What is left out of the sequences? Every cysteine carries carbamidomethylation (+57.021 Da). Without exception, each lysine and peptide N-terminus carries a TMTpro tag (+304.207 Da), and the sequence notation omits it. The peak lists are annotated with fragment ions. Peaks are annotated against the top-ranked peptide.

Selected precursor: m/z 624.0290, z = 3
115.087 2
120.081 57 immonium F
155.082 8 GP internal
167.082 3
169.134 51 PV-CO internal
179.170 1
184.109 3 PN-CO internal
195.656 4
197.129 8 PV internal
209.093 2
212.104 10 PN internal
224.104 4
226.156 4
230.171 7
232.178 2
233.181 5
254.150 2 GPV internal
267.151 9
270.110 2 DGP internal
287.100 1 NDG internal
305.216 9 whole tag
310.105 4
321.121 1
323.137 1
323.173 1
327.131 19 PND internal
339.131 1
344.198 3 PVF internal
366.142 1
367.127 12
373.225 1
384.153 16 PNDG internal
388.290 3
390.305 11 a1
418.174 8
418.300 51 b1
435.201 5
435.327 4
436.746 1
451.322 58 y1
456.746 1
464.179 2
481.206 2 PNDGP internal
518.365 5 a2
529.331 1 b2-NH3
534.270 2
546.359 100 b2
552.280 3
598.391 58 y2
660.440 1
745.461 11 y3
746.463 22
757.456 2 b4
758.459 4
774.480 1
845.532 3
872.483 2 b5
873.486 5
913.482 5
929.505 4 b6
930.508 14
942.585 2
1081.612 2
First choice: IQPNDGPVFFK
Probability correct: 99%
Formula: C76[13C]14H138N16[15N]4O22
Calculated monoisotopic mass: 1869.0646 Da
Precursor error: +0.3 ppm
Bonds covered: 8 of 10
Measured neutral mass: 1869.065 Da
Stretches of unproven order: P3-N4, P7-V8

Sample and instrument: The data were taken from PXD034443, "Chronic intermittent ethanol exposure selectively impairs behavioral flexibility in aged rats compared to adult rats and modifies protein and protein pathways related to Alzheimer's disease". Sample organism: Rattus norvegicus. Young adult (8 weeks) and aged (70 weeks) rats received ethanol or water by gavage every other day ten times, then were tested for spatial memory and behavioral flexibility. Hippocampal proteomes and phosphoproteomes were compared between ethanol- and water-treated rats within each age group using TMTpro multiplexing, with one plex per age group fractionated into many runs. Sample conditions: material: hippocampus; time: aged (70 weeks old at start); tmt mix: ethanol gavage and water gavage rats; fraction: 11. The proteins were cleaved with trypsin. Run on Q Exactive HF.